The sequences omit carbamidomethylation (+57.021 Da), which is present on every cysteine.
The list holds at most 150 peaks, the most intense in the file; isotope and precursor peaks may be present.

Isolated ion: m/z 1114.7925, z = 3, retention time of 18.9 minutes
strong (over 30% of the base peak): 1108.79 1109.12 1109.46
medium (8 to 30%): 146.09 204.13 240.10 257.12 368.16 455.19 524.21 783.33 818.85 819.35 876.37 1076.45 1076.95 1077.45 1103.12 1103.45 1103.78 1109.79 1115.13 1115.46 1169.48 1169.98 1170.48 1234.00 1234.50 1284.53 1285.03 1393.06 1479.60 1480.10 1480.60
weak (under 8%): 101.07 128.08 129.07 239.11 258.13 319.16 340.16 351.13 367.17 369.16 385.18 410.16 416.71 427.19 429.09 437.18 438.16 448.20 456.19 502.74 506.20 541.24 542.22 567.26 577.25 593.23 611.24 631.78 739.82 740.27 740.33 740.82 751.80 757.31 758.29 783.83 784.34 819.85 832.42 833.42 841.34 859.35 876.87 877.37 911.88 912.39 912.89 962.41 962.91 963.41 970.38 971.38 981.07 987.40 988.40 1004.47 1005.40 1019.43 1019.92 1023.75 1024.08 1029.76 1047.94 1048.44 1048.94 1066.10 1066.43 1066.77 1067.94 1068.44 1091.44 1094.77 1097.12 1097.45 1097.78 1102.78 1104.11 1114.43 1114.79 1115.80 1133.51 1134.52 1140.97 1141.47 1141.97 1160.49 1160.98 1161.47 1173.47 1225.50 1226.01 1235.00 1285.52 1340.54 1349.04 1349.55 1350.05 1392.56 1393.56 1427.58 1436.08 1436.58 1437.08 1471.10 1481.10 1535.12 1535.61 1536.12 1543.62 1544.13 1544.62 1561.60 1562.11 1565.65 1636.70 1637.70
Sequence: QQQSSSETEGEGGNTADASSEEEGDRVEEDGK (0.99)
Elemental formula: C127H200N40O66 | Error: +1.0 ppm | Bond coverage: 25 of 31 | Source protein: Hepatoma-derived growth factor-related protein 3 (HDGFL3, Q9Y3E1) | Protein positions: 103-134 | Taxon: Homo sapiens | Measured neutral mass: 3341.356 Da | Order taken from the database: A16-D17, S20-E21, G24-D25, R26-V27, G31-K32
Explained peaks: 101.07 = a1; 204.13 = y2; 239.11 = b2-18; 240.10 = b2-17; 257.12 = b2; 258.13 = b2 13C; 319.16 = y3; 367.17 = b3-18; 368.16 = b3-17; 369.16 = b3-17 13C; 385.18 = b3; 416.71 = y7^2+; 448.20 = y4; 455.19 = b4-17; 456.19 = b4-17 13C; 502.74 = y9^2+; 541.24 = b5-18; 542.22 = b5-17; 567.26 = y10^2+; 577.25 = y5; 631.78 = y11^2+; 739.82 = y13^2+; 740.33 = y13^2+ 13C; 757.31 = b7-18; 758.29 = b7-17; 783.33 = y14^2+; 783.83 = y14^2+ 13C; 784.34 = y14^2+ 13C2; 818.85 = y15^2+; 819.35 = y15^2+ 13C; 819.85 = y15^2+ 13C2; 832.42 = y7; 833.42 = y7 13C; 859.35 = b8-17; 876.37 = b8; 877.37 = b8 13C; 911.88 = y17^2+; 912.39 = y17^2+ 13C; 912.89 = y17^2+ 13C2; 962.41 = y18^2+; 962.91 = y18^2+ 13C; 963.41 = y18^2+ 13C2; 987.40 = b9-18; 988.40 = b9-18 13C; 1004.47 = y9; 1019.43 = y19^2+; 1019.92 = y19^2+ 13C; 1047.94 = y20^2+; 1048.44 = y20^2+ 13C; 1048.94 = y20^2+ 13C2; 1067.94 = y21-17^2+; 1076.45 = y21^2+; 1076.95 = y21^2+ 13C; 1077.45 = y21^2+ 13C2; 1108.79 = prec-18^3+; 1109.12 = prec-18^3+ 13C; 1109.46 = prec-18^3+ 13C2; 1109.79 = prec-18^3+ 13C3; 1114.79 = prec^3+; 1115.13 = prec^3+ 13C; 1115.46 = prec^3+ 13C2; 1115.80 = prec^3+ 13C3; 1133.51 = y10; 1134.52 = y10 13C; 1140.97 = y22^2+; 1141.47 = y22^2+ 13C; 1141.97 = y22^2+ 13C2; 1160.49 = y23-18^2+; 1160.98 = y23-18^2+ 13C; 1161.47 = y23-18^2+ 13C2; 1169.48 = y23^2+; 1169.98 = y23^2+ 13C; 1170.48 = y23^2+ 13C2; 1173.47 = b11-18; 1225.50 = y24-17^2+; 1226.01 = y24-17^2+ 13C; 1234.00 = y24^2+; 1234.50 = y24^2+ 13C; 1235.00 = y24^2+ 13C2; 1284.53 = y25^2+; 1285.03 = y25^2+ 13C; 1285.52 = y25^2+ 13C2; 1340.54 = y26-17^2+; 1349.04 = y26^2+; 1349.55 = y26^2+ 13C; 1350.05 = y26^2+ 13C2; 1392.56 = y27^2+; 1393.06 = y27^2+ 13C; 1393.56 = y27^2+ 13C2; 1436.08 = y28^2+; 1436.58 = y28^2+ 13C; 1437.08 = y28^2+ 13C2; 1479.60 = y29^2+; 1480.10 = y29^2+ 13C; 1480.60 = y29^2+ 13C2; 1481.10 = y29^2+ 13C3; 1535.12 = y30-17^2+; 1535.61 = y30-17^2+ 13C; 1536.12 = y30-17^2+ 13C2; 1543.62 = y30^2+; 1544.13 = y30^2+ 13C; 1544.62 = y30^2+ 13C2; 1561.60 = b30-17^2+; 1562.11 = b30-17^2+ 13C; 1565.65 = y14; 1636.70 = y15; 1637.70 = y15 13C

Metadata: Derived from Homo sapiens. Conditions of this sample: clinical group: histologically normal; time: adult; material: adrenal gland; extract: basic reversed-phase peptide fractionation; method: basic reversed-phase fractionation, LTQ Orbitrap Velos; fraction: 19. Peptides were fragmented with HCD.